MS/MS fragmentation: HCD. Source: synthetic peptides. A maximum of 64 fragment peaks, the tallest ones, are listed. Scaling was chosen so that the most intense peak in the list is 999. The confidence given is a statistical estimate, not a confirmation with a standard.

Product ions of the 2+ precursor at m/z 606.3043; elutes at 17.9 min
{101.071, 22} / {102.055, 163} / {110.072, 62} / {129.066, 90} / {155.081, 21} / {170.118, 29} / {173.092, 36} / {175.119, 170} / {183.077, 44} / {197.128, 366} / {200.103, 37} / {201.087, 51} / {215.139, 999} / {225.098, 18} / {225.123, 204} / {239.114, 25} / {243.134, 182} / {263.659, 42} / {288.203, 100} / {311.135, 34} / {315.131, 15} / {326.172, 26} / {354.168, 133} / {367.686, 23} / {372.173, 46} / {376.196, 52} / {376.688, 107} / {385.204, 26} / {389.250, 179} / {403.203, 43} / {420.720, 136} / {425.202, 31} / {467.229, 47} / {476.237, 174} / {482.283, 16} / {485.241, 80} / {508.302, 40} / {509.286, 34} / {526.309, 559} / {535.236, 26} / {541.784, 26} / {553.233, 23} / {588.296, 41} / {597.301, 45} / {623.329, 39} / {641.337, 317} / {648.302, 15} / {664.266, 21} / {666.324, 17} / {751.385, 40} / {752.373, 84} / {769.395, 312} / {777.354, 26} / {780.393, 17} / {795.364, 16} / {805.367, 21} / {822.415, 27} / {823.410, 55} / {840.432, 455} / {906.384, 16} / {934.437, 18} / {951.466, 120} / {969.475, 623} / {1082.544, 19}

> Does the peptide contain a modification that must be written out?
Nope.

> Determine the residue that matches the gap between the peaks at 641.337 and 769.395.
With a residue mass of 128.059, glutamine (Q) matches the gap of 128.058.

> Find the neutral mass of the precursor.
Take the m/z, subtract 1.00728, multiply what remains by 2, and you get 1210.594 Da.

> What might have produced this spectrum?
1) EIEAQDHTIR (confident)

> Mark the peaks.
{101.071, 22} immonium Q / {102.055, 163} a(1)+ / {110.072, 62} immonium H / {129.066, 90} none / {155.081, 21} none / {170.118, 29} none / {173.092, 36} int EA-CO / {175.119, 170} y(1)+ / {183.077, 44} int EA-H2O / {197.128, 366} none / {200.103, 37} int AQ / {201.087, 51} int EA / {215.139, 999} a(2)+ / {225.098, 18} none / {225.123, 204} b(2)-H2O+ / {239.114, 25} int HT / {243.134, 182} b(2)+ / {263.659, 42} none / {288.203, 100} y(2)+ / {311.135, 34} none / {315.131, 15} int AQD / {326.172, 26} none / {354.168, 133} b(3)-H2O+ / {367.686, 23} none / {372.173, 46} b(3)+ / {376.196, 52} y(6)-H2O++ / {376.688, 107} y(6)-NH3++ / {385.204, 26} y(6)++ / {389.250, 179} y(3)+ / {403.203, 43} none / {420.720, 136} y(7)++ / {425.202, 31} b(4)-H2O+ / {467.229, 47} none / {476.237, 174} y(8)-H2O++ / {482.283, 16} none / {485.241, 80} y(8)++ / {508.302, 40} y(4)-H2O+ / {509.286, 34} y(4)-NH3+ / {526.309, 559} y(4)+ / {535.236, 26} none / {541.784, 26} y(9)++ / {553.233, 23} none / {588.296, 41} none / {597.301, 45} parent-H2O++ / {623.329, 39} y(5)-H2O+ / {641.337, 317} y(5)+ / {648.302, 15} none / {664.266, 21} none / {666.324, 17} none / {751.385, 40} y(6)-H2O+ / {752.373, 84} y(6)-NH3+ / {769.395, 312} y(6)+ / {777.354, 26} none / {780.393, 17} none / {795.364, 16} none / {805.367, 21} none / {822.415, 27} y(7)-H2O+ / {823.410, 55} y(7)-NH3+ / {840.432, 455} y(7)+ / {906.384, 16} none / {934.437, 18} none / {951.466, 120} y(8)-H2O+ / {969.475, 623} y(8)+ / {1082.544, 19} none

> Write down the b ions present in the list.
b2 and b3.